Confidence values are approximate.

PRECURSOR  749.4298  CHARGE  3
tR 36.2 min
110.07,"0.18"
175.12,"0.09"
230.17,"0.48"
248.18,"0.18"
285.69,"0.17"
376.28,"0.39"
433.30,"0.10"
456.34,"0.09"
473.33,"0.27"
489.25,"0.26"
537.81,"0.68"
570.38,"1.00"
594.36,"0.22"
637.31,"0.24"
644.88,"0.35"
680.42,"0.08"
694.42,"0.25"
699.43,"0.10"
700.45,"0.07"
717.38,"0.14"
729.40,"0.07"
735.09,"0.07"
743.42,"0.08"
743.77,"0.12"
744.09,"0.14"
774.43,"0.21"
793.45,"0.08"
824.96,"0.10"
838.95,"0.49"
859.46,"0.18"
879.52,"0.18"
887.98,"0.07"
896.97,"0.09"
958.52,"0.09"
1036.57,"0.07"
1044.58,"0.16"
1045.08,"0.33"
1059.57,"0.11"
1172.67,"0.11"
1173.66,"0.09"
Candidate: (+229.16)-GSDIK(+229.16)DLTVC(+57.02)EPPK(+229.16)
Certainty: possible, 60%
Next best: (+229.16)-GSDIK(+229.16)DITVC(+57.02)EPPK(+229.16) - unlikely, 35%
Peaks accounted for for the first candidate: y3 = 570.38; b6^2 = 537.81; b11^2 = 838.95; whole tag = 230.17; y1 = 376.28; b8^2 = 644.88; y2 = 473.33; b3 = 489.25; b9^2 = 694.42; b7^2 = 594.36; b10^2 = 774.43; y11^2 = 879.52; y5 = 859.46; y3^2 = 285.69; y7 = 1059.57; y8 = 1172.67; y4 = 699.43; y6 = 958.52

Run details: Material from Rattus norvegicus was analysed. Experimental condition: material: adenohypophysis; multiplexed conditions: negative control and GnRH (gonadorelin) treated. Proteolysis was carried out with trypsin. The fragmentation method was HCD, and the measurements were made on Q Exactive HF.